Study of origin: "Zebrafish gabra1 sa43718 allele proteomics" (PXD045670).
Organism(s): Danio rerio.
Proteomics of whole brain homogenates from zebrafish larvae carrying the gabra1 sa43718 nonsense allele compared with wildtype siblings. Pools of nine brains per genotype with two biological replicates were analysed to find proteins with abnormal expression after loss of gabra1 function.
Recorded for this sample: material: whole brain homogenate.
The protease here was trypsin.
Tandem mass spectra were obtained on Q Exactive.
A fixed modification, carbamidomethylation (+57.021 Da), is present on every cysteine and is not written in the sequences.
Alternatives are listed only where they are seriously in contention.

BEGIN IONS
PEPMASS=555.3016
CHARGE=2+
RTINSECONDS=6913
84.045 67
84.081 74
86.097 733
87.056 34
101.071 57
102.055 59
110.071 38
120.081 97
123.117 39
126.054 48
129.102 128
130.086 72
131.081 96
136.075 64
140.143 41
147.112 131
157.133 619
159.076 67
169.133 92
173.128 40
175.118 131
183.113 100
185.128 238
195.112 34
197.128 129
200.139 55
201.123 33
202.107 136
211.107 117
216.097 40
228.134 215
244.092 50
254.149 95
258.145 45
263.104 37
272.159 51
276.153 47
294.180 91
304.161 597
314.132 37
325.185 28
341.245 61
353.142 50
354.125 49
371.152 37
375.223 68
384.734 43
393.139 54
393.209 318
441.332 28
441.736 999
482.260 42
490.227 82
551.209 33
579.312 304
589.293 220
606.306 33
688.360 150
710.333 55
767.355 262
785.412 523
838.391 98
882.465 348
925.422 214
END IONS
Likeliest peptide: LNPPVVADER
Assignment confidence: 99%
Also possible: none found
Modifications: none; Chemical formula: C48H80N14O16; Error: +0.9 ppm; Share of listed intensity explained: 60%; Bonds covered: 7 of 9; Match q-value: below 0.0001; Residues the ladder does not order: L1-N2, A7-D8
Annotated peaks: 84.05 immonium E-H2O; 86.10 immonium L/I; 87.06 immonium N; 102.06 immonium E; 169.13 int(PV-CO); 175.12 y1; 195.11 int(PP); 197.13 int(PV); 200.14 a2; 211.11 b2-NH3; 228.13 b2; 294.18 int(PPV); 304.16 y2; 325.19 b3; 393.21 y7(2+); 441.74 y8(2+); 482.26 int(PVVAD); 490.23 y4; 579.31 int(PPVVAD); 589.29 y5; 688.36 y6; 785.41 y7; 882.47 y8
Likely interfering peptide: ALSAGGYDVEK/2 at m/z 555.28, with 147.11 y1; 185.13 b2; 272.16 b3; 276.15 y2; 375.22 y3; 710.33 y6; 767.36 y7; 838.39 y8; 925.42 y9